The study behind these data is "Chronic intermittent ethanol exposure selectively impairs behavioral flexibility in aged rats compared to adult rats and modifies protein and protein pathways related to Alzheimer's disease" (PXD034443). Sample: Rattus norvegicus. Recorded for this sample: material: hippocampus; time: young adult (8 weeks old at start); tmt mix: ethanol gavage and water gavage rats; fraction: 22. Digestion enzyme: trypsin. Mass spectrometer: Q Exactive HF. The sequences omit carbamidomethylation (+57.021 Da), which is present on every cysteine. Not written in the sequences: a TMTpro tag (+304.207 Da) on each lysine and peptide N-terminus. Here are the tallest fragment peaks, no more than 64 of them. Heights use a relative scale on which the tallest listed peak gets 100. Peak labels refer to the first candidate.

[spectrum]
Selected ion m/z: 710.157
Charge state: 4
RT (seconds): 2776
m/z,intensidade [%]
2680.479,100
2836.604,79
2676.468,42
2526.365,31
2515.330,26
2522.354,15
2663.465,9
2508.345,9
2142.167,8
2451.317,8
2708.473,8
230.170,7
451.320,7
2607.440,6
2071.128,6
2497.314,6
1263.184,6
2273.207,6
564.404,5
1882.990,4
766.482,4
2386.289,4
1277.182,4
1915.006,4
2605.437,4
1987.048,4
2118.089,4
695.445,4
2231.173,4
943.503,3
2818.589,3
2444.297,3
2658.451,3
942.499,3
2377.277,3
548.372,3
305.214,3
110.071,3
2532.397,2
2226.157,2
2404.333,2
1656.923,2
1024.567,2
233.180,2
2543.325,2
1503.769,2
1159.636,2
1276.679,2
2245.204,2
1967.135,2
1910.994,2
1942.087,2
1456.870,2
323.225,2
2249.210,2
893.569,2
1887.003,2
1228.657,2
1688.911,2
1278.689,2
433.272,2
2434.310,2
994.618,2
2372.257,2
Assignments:
  305.214 tag ion
  433.272 b1
  451.320 y1
  564.404 y2
  695.445 y3
  766.482 y4
  994.618 b3
  1024.567 y6
  1456.870 y7
Candidate peptides: {"QKEEEEKEEAMLK": "high"}
Bonds covered: 8 of 12
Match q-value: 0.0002
Protein: Regulating synaptic membrane exocytosis protein 1 (Rims1, Q9JIR4)
Protein's organism: Rattus norvegicus
Order taken from the database: K2-E3